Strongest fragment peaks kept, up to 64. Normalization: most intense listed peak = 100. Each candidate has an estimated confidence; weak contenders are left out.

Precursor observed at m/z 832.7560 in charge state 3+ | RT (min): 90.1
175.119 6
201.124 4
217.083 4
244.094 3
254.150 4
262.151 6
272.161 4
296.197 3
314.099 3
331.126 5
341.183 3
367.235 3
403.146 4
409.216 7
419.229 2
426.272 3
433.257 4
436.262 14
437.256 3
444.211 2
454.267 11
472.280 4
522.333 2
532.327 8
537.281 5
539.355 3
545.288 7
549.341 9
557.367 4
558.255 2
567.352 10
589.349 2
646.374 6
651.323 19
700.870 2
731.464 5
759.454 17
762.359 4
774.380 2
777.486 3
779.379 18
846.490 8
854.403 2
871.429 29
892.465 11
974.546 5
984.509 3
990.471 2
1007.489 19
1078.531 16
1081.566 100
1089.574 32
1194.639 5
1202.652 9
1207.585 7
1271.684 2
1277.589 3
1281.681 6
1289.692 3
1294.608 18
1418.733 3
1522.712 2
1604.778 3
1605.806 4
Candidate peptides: {"RLYVGGLSQDISEADLQNQFSR": "99%"}
Modifications: none
Chemical formula: C107H170N32O37
Monoisotopic mass: 2495.2405 Da
Precursor error: +2.3 ppm
Protein: Nucleolar protein 8 (NOL8, Q76FK4)
Position in protein: 9-30
Organism: Homo sapiens
Precursor neutral mass: 2495.246 Da
Residues the ladder does not order: R1-Y3
Marked peaks: 175.119 (y1); 201.124 (internal LS); 217.083 (internal SE); 244.094 (internal QD); 262.151 (y2); 331.126 (internal SQD); 403.146 (internal SEAD); 409.216 (y3); 433.257 (b3); 444.211 (internal LSQD); 532.327 (b4); 537.281 (y4); 545.288 (b10^2); 589.349 (b5); 646.374 (b6); 651.323 (y5); 700.870 (b13-H2O^2); 759.454 (b7); 762.359 (y6-NH3); 779.379 (y6); 846.490 (b8); 892.465 (y7); 974.546 (b9); 990.471 (y8-NH3); 1007.489 (y8); 1078.531 (y9); 1089.574 (b10); 1202.652 (b11); 1207.585 (y10); 1271.684 (b12-H2O); 1277.589 (y11-NH3); 1289.692 (b12); 1294.608 (y11); 1418.733 (b13); 1522.712 (y13); 1604.778 (b15)

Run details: Biological source: Homo sapiens. Sample details: treatment: SP1 motif DNA; method: label-free; digestion: trypsin and LysC. Digestion: trypsin. Which fragmentation method? HCD.